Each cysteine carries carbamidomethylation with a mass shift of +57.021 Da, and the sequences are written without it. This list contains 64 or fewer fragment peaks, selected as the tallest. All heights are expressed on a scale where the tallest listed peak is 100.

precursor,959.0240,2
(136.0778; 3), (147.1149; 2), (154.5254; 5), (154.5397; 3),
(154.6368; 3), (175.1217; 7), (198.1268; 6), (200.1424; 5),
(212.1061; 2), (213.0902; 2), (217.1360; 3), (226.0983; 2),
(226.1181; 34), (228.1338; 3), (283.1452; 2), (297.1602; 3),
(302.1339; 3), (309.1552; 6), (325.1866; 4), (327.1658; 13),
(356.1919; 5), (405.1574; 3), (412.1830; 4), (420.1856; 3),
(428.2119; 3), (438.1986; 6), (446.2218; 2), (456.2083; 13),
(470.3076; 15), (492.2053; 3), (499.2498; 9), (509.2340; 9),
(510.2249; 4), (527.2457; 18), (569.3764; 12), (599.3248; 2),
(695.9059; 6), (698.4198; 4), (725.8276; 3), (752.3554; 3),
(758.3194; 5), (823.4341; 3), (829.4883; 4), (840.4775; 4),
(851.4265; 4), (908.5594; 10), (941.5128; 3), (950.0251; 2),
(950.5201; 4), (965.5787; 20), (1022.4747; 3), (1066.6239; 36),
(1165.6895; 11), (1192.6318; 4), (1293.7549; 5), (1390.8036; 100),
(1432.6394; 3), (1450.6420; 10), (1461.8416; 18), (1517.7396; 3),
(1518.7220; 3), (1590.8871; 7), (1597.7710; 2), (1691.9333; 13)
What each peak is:
175.1217 y1
226.1181 b2
228.1338 int. QV
302.1339 int. TEA
309.1552 b3-H2O
325.1866 int. PQV
327.1658 b3
428.2119 a4
438.1986 b4-H2O
456.2083 b4
470.3076 y4
499.2498 a5
509.2340 b5-H2O
527.2457 b5
569.3764 y5
695.9059 y13 2+
698.4198 y6
752.3554 b7
823.4341 a8
851.4265 b8
908.5594 y8
950.0251 prec-H2O 2+
950.5201 prec-NH3 2+
965.5787 y9
1066.6239 y10
1165.6895 y11
1293.7549 y12
1390.8036 y13
1461.8416 y14
1590.8871 y15
1691.9333 y16
Suggested sequence: PQTEAPQVTGPIEVPVVR
Posterior probability: 99%
Also possible: none close
Chemical formula: C85H141N23O27
Precursor mass error: -1.7 ppm
Share of listed intensity explained: 78%
Bond coverage: 13 of 17
Protein's organism: Mus musculus
Neutral mass: 1916.033 Da
Residues the ladder does not order: P1-Q2, P11-I12, P15-V17

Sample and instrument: The sample analysed here came from Mus musculus. Recorded for this sample: genotype: wild type. Proteins were subjected to digestion with trypsin. Instrument = Q Exactive Plus; fragmentation = HCD.